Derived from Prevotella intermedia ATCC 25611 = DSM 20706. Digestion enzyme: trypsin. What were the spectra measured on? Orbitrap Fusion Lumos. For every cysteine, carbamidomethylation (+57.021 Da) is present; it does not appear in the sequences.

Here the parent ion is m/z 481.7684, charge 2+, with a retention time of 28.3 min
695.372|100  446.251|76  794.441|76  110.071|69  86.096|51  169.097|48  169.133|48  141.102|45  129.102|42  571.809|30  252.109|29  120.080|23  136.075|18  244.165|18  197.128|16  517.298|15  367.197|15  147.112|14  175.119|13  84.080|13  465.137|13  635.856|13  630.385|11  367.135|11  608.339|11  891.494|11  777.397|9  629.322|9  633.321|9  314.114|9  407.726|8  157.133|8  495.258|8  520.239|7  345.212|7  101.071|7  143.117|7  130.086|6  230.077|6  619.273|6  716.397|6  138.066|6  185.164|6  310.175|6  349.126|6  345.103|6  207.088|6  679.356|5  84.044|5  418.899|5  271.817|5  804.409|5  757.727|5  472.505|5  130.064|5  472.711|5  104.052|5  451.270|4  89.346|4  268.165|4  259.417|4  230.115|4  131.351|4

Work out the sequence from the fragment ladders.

The precursor is at m/z 481.7684, its charge is 2+, and its neutral mass is 961.522 Da.

Stepping through the y ions from the C-terminus, beginning from water plus a proton (19.018):
y1 147.112: +128.094 = K
y2 310.175: +163.063 = Y
y3 367.197: +57.022 = G
y4 495.258: +128.061 = Q
y5 608.339: +113.081 = L/I
y6 695.372: +87.033 = S
y7 794.441: +99.069 = V
y8 891.494: +97.053 = P
Difference between MH+ and the last y ion: 71.04 = A

b ladder (N-terminus first), start = proton (1.007):
b2 169.097: +168.090 = possibly A + P (order not shown)
b3 268.165: +99.068 = V

The matched peptide reads APVSLQGYK and has a calculated mass of 961.523 Da. Note that the steps do not separate L from I.

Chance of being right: 0.99
Matched peaks: 147.112 (y1); 310.175 (y2); 367.197 (y3); 495.258 (y4); 608.339 (y5); 695.372 (y6); 794.441 (y7); 891.494 (y8); 446.251 (y8^2+); 169.097 (b2); 268.165 (b3); 129.102 (y1-H2O); 130.086 (y1-NH3); 141.102 (a2); 169.133 (int. PV-CO); 197.128 (int. PV); 84.044 (imm. Q-NH3); 84.080 (imm. K-NH3); 86.096 (imm. L/I); 101.071 (imm. Q); 136.075 (imm. Y)